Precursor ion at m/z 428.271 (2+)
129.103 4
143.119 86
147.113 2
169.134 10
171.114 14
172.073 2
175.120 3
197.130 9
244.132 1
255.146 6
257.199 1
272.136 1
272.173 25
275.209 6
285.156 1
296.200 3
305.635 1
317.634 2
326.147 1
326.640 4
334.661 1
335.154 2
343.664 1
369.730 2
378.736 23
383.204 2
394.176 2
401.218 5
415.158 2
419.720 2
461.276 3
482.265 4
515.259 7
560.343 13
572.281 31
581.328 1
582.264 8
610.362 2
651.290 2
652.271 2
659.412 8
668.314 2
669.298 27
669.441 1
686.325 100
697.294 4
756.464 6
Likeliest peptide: VPVVADKK
Probability: 0.99
Other candidates: none
Mods: none | Chemical formula: C39H70N10O11 | Bond coverage: 6 of 7 | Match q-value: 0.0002 | From protein: CBS domain protein (DEACI_0293, A0A8S0XUR8) | Protein positions: 120-127 | Residues the ladder does not order: A5-D6
Annotated peaks:
* 147.11 = y(1)
* 275.21 = y(2)
* 461.28 = y(4)
* 560.34 = y(5)
* 659.41 = y(6)
* 756.46 = y(7)
* 378.74 = y(7)^2+
* 197.13 = b(2)
* 296.20 = b(3)
* 581.33 = b(6)
* 129.10 = y(1)-H2O
* 257.20 = y(2)-H2O
* 369.73 = y(7)-H2O^2+
* 169.13 = a(2)
Further peaks fit a co-eluting peptide: GINGNEPR, charge 2, m/z 428.72; its peaks: b(2) 171.11, y(1) 175.12, y(2) 272.17, b(3) 285.16, y(3) 401.22, y(4) 515.26, y(5) 572.28, y(6) 686.33

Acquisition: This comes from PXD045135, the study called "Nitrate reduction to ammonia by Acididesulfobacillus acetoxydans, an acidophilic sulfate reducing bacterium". The biological material was derived from Acididesulfobacillus acetoxydans. The sample: strain: DSM 29876; material: cells; medium: anoxic basal medium with glycerol and yeast extract; time: mid-exponential phase; treatment: nitrate as electron acceptor (20 mM nitrate). Proteins were cut into peptides with trypsin. Setup: Orbitrap Exploris 480, HCD.